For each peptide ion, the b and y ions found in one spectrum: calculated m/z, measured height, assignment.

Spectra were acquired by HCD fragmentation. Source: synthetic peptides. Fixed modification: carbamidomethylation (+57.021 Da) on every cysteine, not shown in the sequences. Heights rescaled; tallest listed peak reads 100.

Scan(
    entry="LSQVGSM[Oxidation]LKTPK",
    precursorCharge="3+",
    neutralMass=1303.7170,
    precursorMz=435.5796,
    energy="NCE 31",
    peaks=[
    (976.550, 30, "y_9"),
    (960.518, 1, "b_9"),
    (877.481, 65, "y_8"),
    (820.460, 11, "y_7"),
    (596.324, 55, "y_11++"),
    (586.392, 17, "y_5"),
    (552.808, 11, "y_10++"),
    (488.778, 69, "y_9++"),
    (473.308, 16, "y_4"),
    (439.244, 100, "y_8++"),
    (428.250, 2, "b_4"),
    (410.733, 19, "y_7++"),
    (367.217, 11, "y_6++"),
    (345.213, 45, "y_3"),
    (329.182, 7, "b_3"),
    (244.166, 85, "y_2"),
    (201.123, 37, "b_2"),
    (147.113, 20, "y_1")
]
)

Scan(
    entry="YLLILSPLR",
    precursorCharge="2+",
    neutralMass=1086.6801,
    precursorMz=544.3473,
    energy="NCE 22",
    peaks=[
    (924.624, 3, "y_8"),
    (811.540, 94, "y_7"),
    (703.439, 3, "b_6"),
    (698.456, 60, "y_6"),
    (616.407, 12, "b_5"),
    (585.372, 100, "y_5"),
    (503.323, 35, "b_4"),
    (472.288, 50, "y_4"),
    (462.816, 2, "y_8++"),
    (406.274, 17, "y_7++"),
    (390.239, 55, "b_3"),
    (385.256, 13, "y_3"),
    (277.155, 78, "b_2"),
    (175.119, 2, "y_1")
]
)

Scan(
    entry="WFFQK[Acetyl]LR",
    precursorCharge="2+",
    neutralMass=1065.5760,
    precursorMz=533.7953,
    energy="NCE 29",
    peaks=[
    (880.504, 46, "y_6"),
    (733.436, 100, "y_5"),
    (586.367, 29, "y_4"),
    (481.223, 2, "b_3"),
    (458.309, 12, "y_3"),
    (367.221, 4, "y_5++"),
    (334.155, 18, "b_2"),
    (288.203, 5, "y_2"),
    (175.119, 7, "y_1")
]
)

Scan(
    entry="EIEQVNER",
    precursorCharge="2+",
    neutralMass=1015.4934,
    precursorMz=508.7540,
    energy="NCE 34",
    peaks=[
    (887.458, 2, "y_7"),
    (774.374, 100, "y_6"),
    (645.331, 58, "y_5"),
    (517.273, 64, "y_4"),
    (500.235, 5, "b_4"),
    (418.204, 70, "y_3"),
    (304.162, 14, "y_2"),
    (243.134, 12, "b_2"),
    (175.119, 21, "y_1")
]
)

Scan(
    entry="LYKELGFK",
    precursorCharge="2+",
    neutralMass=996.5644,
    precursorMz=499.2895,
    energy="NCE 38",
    peaks=[
    (884.488, 26, "y_7"),
    (721.424, 61, "y_6"),
    (704.398, 7, "b_6"),
    (593.329, 44, "y_5"),
    (534.292, 12, "b_4"),
    (464.287, 51, "y_4"),
    (442.747, 13, "y_7++"),
    (361.216, 6, "y_6++"),
    (351.203, 49, "y_3"),
    (294.181, 34, "y_2"),
    (277.155, 9, "b_2"),
    (147.113, 100, "y_1")
]
)

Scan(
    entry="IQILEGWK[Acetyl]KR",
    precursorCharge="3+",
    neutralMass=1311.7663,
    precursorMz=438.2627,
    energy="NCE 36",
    peaks=[
    (1071.631, 3, "y_8"),
    (958.547, 61, "y_7"),
    (845.463, 100, "y_6"),
    (716.420, 93, "y_5"),
    (659.399, 17, "y_4"),
    (536.319, 5, "y_8++"),
    (479.777, 25, "y_7++"),
    (473.319, 29, "y_3"),
    (423.235, 18, "y_6++"),
    (358.714, 23, "y_5++"),
    (355.234, 4, "b_3"),
    (330.203, 6, "y_4++"),
    (303.214, 18, "y_2"),
    (242.150, 26, "b_2"),
    (175.119, 30, "y_1")
]
)

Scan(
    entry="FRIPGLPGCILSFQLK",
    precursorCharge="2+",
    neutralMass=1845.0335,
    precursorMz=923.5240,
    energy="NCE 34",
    peaks=[
    (1699.935, 7, "b_15"),
    (1586.851, 30, "b_14"),
    (1542.871, 5, "y_14"),
    (1458.793, 25, "b_13"),
    (1429.787, 12, "y_13"),
    (1332.734, 3, "y_12"),
    (1311.724, 28, "b_12"),
    (1224.692, 37, "b_11"),
    (1162.629, 37, "y_10"),
    (1111.608, 37, "b_10"),
    (1008.555, 4, "y_8"),
    (998.524, 34, "b_9"),
    (850.471, 8, "b_15++"),
    (838.493, 9, "b_8"),
    (793.929, 7, "b_14++"),
    (781.472, 5, "b_7"),
    (735.440, 14, "y_6"),
    (729.900, 3, "b_13++"),
    (715.397, 5, "y_13++"),
    (684.419, 100, "b_6"),
    (622.356, 26, "y_5"),
    (612.850, 14, "b_11++"),
    (571.335, 12, "b_5"),
    (556.308, 33, "b_10++"),
    (535.324, 26, "y_4"),
    (499.766, 34, "b_9++"),
    (417.261, 22, "b_3"),
    (388.255, 17, "y_3"),
    (304.177, 35, "b_2"),
    (260.197, 53, "y_2"),
    (147.113, 49, "y_1")
]
)

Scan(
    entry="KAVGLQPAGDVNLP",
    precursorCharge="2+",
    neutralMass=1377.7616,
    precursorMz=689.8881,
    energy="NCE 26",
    peaks=[
    (1263.706, 28, "b_13"),
    (1150.621, 52, "b_12"),
    (1036.579, 20, "b_11"),
    (937.510, 20, "b_10"),
    (910.463, 2, "y_9"),
    (822.483, 3, "b_9"),
    (782.404, 12, "y_8"),
    (765.462, 6, "b_8"),
    (632.356, 100, "b_13++"),
    (597.372, 52, "b_6"),
    (575.814, 68, "b_12++"),
    (518.793, 20, "b_11++"),
    (469.313, 18, "b_5"),
    (469.259, 8, "b_10++"),
    (356.229, 2, "b_4"),
    (343.198, 2, "y_3"),
    (299.208, 7, "b_3"),
    (229.155, 21, "y_2"),
    (200.139, 10, "b_2"),
    (116.071, 66, "y_1")
]
)

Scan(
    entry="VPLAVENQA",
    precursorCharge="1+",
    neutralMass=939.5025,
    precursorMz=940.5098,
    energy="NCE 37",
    peaks=[
    (723.404, 2, "b_7"),
    (609.361, 6, "b_6"),
    (480.318, 11, "b_5"),
    (381.250, 100, "b_4"),
    (332.156, 3, "y_3"),
    (310.213, 25, "b_3"),
    (218.114, 5, "y_2"),
    (197.128, 30, "b_2")
]
)

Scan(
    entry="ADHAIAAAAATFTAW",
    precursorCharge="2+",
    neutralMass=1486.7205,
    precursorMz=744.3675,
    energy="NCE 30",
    peaks=[
    (1283.638, 3, "b_14"),
    (1212.601, 6, "b_13"),
    (1111.553, 4, "b_12"),
    (1093.568, 10, "y_11"),
    (964.485, 32, "b_11"),
    (863.437, 84, "b_10"),
    (792.400, 85, "b_9"),
    (721.363, 71, "b_8"),
    (651.336, 12, "y_13++"),
    (650.326, 50, "b_7"),
    (642.323, 3, "b_14++"),
    (625.298, 2, "y_5"),
    (606.804, 15, "b_13++"),
    (579.289, 38, "b_6"),
    (556.280, 1, "b_12++"),
    (524.250, 6, "y_4"),
    (508.251, 38, "b_5"),
    (482.746, 43, "b_11++"),
    (432.222, 45, "b_10++"),
    (396.704, 45, "b_9++"),
    (395.167, 39, "b_4"),
    (377.182, 11, "y_3"),
    (361.185, 10, "b_8++"),
    (324.130, 19, "b_3"),
    (276.134, 66, "y_2"),
    (205.097, 100, "y_1")
]
)

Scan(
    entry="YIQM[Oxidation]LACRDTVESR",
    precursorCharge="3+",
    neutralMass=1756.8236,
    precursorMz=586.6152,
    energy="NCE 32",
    peaks=[
    (797.887, 16, "y_13++"),
    (741.345, 100, "y_12++"),
    (706.337, 4, "y_6"),
    (677.316, 39, "y_11++"),
    (603.798, 36, "y_10++"),
    (591.310, 11, "y_5"),
    (552.249, 3, "b_4"),
    (547.256, 34, "y_9++"),
    (511.738, 14, "y_8++"),
    (490.262, 4, "y_4"),
    (431.723, 4, "y_7++"),
    (405.213, 6, "b_3"),
    (391.194, 4, "y_3"),
    (277.155, 14, "b_2"),
    (262.151, 34, "y_2"),
    (175.119, 10, "y_1")
]
)

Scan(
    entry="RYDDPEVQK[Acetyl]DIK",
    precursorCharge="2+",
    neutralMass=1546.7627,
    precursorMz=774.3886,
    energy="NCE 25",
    peaks=[
    (1401.664, 12, "b_11"),
    (1288.580, 41, "b_10"),
    (1113.579, 11, "y_9"),
    (1003.448, 8, "b_8"),
    (998.552, 89, "y_8"),
    (875.389, 10, "b_7"),
    (776.321, 6, "b_6"),
    (772.456, 6, "y_6"),
    (673.388, 2, "y_5"),
    (644.794, 6, "b_10++"),
    (550.226, 100, "b_4"),
    (545.329, 6, "y_4"),
    (435.199, 14, "b_3"),
    (260.197, 31, "y_2"),
    (147.113, 10, "y_1")
]
)

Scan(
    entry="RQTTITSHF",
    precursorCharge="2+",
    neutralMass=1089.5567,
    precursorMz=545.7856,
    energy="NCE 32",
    peaks=[
    (925.485, 4, "b_8"),
    (788.426, 100, "b_7"),
    (701.394, 23, "b_6"),
    (600.346, 14, "b_5"),
    (491.225, 5, "y_4"),
    (487.262, 7, "b_4"),
    (463.246, 20, "b_8++"),
    (390.177, 12, "y_3"),
    (386.215, 3, "b_3"),
    (351.201, 2, "b_6++"),
    (303.145, 40, "y_2"),
    (166.086, 6, "y_1")
]
)